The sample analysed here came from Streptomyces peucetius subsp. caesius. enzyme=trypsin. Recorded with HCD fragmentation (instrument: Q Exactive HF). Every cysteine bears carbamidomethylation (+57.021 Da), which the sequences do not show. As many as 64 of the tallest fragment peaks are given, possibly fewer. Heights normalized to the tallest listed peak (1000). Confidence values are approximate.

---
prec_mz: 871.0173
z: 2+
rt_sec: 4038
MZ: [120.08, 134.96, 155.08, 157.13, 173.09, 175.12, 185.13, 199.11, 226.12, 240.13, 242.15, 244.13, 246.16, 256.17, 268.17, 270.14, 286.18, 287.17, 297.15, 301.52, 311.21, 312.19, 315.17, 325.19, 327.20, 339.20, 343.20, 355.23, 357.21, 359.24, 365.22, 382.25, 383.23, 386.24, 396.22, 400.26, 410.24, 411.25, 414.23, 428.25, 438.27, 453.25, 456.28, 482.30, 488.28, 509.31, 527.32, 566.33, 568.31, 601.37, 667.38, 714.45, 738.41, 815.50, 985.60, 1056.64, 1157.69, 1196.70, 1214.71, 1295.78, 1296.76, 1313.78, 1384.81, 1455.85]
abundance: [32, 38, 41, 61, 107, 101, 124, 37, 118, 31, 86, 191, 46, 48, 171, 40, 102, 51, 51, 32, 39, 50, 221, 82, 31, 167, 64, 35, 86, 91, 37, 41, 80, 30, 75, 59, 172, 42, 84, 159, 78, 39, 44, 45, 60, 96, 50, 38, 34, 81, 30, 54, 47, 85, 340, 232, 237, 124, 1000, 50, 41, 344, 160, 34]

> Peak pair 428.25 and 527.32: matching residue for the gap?
The spacing comes out at 99.07. That corresponds to valine (V), residue mass 99.07.

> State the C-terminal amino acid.
Arginine, R.

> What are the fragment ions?
175.12 (y1 +R) | 246.16 (y2 +A) | 359.24 (y3 +L) | 488.28 (y4 +E) | 601.37 (y5 +I) | 714.45 (y6 +I) | 815.50 (y7 +T) | 985.60 (y9 +LG) | 1056.64 (y10 +A) | 1157.69 (y11 +T) | 1214.71 (y12 +G) | 1313.78 (y13 +V) | 1384.81 (y14 +A) | 1455.85 (y15 +A) | 185.13 (b2 +LA) | 286.18 (b3 +T) | 357.21 (b4 +A) | 428.25 (b5 +A) | 527.32 (b6 +V) | 1196.70 (y12-H2O) | 1295.78 (y13-H2O) | 1296.76 (y13-NH3) | 268.17 (b3-H2O) | 339.20 (b4-H2O) | 410.24 (b5-H2O) | 509.31 (b6-H2O) | 566.33 (b7-H2O) | 667.38 (b8-H2O) | 738.41 (b9-H2O) | 157.13 (a2) | 155.08 (AT-H2O internal) | 173.09 (AT internal) | 226.12 (ATA-H2O internal) | 242.15 (AAV internal) | 244.13 (ATA internal) | 315.17 (ATAA internal) | 343.20 (TAAV internal)

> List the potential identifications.
LATAAVGTALGTIIELAR
Confidence in the match: 99%
Next best: -

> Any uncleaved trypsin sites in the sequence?
Missed cleavages: none.

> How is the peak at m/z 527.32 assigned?
The peak at m/z 527.32 is the ion b6, which here means the first 6 residues (LATAAV), charge 1+.